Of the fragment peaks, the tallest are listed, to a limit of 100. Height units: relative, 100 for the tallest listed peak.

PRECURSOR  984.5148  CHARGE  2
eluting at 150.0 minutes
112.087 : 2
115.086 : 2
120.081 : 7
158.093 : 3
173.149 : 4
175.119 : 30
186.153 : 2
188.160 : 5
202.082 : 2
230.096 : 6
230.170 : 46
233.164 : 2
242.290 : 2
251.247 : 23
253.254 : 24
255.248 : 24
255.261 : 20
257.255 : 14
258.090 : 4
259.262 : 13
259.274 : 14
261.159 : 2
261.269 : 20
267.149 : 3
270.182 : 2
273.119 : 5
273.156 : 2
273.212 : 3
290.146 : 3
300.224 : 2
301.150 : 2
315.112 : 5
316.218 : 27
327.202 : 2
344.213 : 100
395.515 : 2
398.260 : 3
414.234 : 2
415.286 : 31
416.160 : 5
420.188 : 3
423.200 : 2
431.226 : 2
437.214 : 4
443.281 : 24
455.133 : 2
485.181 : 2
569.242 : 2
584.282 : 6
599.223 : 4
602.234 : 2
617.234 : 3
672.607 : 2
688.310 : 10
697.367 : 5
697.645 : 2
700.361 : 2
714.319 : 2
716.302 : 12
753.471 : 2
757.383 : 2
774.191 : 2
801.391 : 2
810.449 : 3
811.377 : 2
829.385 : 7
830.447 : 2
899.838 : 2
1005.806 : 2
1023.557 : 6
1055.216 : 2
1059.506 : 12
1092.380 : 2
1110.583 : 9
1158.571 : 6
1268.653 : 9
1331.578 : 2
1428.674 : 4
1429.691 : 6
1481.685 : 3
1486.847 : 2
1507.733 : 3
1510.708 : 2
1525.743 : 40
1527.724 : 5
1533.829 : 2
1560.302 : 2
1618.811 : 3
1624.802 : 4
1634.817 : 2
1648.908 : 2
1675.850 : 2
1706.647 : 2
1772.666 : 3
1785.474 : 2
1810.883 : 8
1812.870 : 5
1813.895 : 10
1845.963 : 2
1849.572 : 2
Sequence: [TMT6plex]-NVPC[Carbamidomethyl]GTSGGVIIFFDR [almost certain, 99%]
Mods: a TMT 6/10/11-plex tag on the N-terminus and carbamidomethylation on C4
Molecular formula: C85[13C]4H139N22[15N]O25S
Share of listed intensity explained: 58%
Bond coverage: 14 of 15
Protein: Band 7 domain-containing protein (MGAL_10B043190, A0A8B6GGD0)
Protein positions: 73-88
Neutral mass: 1967.015 Da
Residues the ladder does not order: none
Assigned peaks:
- 112.087: Imm-R-NH3
- 120.081: Imm-F
- 158.093: y1-NH3
- 175.119: y1
- 202.082: int(SGG)
- 230.096: int(PC[Carbamidomethyl]-CO)
- 230.170: intact tag
- 233.164: int(IF-CO)
- 258.090: int(PC[Carbamidomethyl])
- 261.159: int(IF)
- 270.182: int(GVI)
- 273.119: y2-NH3
- 290.146: y2
- 301.150: int(SGGV)
- 315.112: int(PC[Carbamidomethyl]G)
- 316.218: a1
- 327.202: int(GGVI)
- 344.213: b1
- 415.286: a2
- 416.160: int(PC[Carbamidomethyl]GT)
- 420.188: y3-NH3
- 437.214: y3
- 443.281: b2
- 584.282: y4
- 697.367: y5
- 700.361: b4
- 757.383: b5
- 810.449: y6
- 1023.557: y9
- 1059.506: b9
- 1110.583: y10
- 1158.571: b10
- 1268.653: y12
- 1428.674: y13
- 1507.733: y14-H2O
- 1525.743: y14
- 1624.802: y15

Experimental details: Organism of origin: Mytilus galloprovincialis. Recorded for this sample: material: oocytes; multiplexed conditions: seawater control, DMSO 1.5 M, ethylene glycol 1.5 M, each cryoprotectant with flash freezing or monitored slow freezing; fraction: 6. Protease used: trypsin. Data acquired on LTQ Orbitrap Elite.